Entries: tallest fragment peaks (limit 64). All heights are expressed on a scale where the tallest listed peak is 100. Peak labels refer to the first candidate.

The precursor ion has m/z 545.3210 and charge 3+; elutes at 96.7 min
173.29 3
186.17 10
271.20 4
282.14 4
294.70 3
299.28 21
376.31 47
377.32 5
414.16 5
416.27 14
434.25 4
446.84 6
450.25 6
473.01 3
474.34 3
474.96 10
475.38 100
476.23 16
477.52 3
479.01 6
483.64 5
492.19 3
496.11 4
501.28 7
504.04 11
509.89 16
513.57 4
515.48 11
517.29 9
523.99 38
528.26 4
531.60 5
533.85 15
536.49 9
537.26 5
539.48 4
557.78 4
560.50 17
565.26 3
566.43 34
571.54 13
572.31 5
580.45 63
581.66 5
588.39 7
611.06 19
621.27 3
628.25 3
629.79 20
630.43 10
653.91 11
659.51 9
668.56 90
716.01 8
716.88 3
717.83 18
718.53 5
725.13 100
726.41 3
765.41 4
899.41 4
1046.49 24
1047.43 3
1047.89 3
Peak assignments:
376.31,y1
475.38,y2
588.39,y3
504.04,y6++
560.50,y7++
611.06,y8++
668.56,y9++
725.13,y10++
186.17,b2
299.28,b3
414.16,b4
628.25,b6
899.41,b8
450.25,b8++
1046.49,b9
523.99,b9++
580.45,b10++
629.79,b11++
718.53,y4-NH3
659.51,y9-H2O++
282.14,b3-NH3
271.20,a3
515.48,b5 or b9-NH3++
571.54,b10-H2O++ or y3-NH3
377.32,y1 iso1
476.23,y2 iso1
1047.43,b9 iso1
Plausible peptides: {"NALDTIDRFIVK[TMT6plex]": "99%"}
Chemical formula: C71[13C]4H125N18[15N]O21
Error: +0.6 ppm
Intensity explained: 72%
Cleavages seen: 9 of 11
From protein: 50S ribosomal protein L9, chloroplastic (rpl9, B1X4E4)
Residues: 74-85
Stretches of unproven order: N1-A2, D7-R8

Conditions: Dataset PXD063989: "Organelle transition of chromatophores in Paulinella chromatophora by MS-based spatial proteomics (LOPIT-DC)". Species: Paulinella chromatophora. Recorded for this sample: material: cells; channels: 10 differential centrifugation fractions plus whole cell lysate. Enzyme: trypsin. Recorded with CID fragmentation (instrument: Orbitrap Fusion Lumos). Fragment masses are of low resolution, good to about 0.5 m/z.